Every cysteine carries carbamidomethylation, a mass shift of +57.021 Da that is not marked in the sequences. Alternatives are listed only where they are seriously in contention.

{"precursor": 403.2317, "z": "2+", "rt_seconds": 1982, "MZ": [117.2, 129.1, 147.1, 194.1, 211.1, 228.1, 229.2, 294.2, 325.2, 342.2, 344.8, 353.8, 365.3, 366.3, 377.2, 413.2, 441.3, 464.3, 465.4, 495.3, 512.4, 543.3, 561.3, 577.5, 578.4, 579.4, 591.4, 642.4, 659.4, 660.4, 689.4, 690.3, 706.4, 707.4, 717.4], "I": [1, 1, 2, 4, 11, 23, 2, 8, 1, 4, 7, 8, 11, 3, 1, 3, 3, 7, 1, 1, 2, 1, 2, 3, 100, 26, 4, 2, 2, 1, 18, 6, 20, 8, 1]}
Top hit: VQNVAFK (very high)
Molecular formula: C37H60N10O10 | Calculated monoisotopic mass: 804.4494 Da | Mass error: -0.7 ppm | Cleavages seen: 6 of 6 | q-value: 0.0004 | Organism: Mesomycoplasma hyopneumoniae | Residues whose order the peaks leave open: none
Assignments:
578.4	y5
579.4	y5 isotope
228.1	b2
706.4	y6
689.4	y6-NH3
211.1	b2-NH3
365.3	y3
294.2	y2
353.8	y6^2+
707.4	y6 isotope
464.3	y4
690.3	y6-NH3 isotope
342.2	b3
441.3	b4
366.3	y3 isotope
413.2	a4
147.1	y1
659.4	b6
512.4	b5
465.4	y4 isotope

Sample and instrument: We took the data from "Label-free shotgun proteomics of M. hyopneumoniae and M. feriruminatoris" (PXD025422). Species listed for the study: Mesomycoplasma hyopneumoniae 232 and Mycoplasma feriruminatoris. Experimental condition: strain: 232; material: cells; medium: Hayflick medium without glucose with 0.5% sodium pyruvate; time: 48 h growth. Peptides were produced with trypsin as the protease. Acquisition: CID on LTQ Orbitrap Velos. Low-resolution MS/MS; allow 0.5 m/z on fragment masses.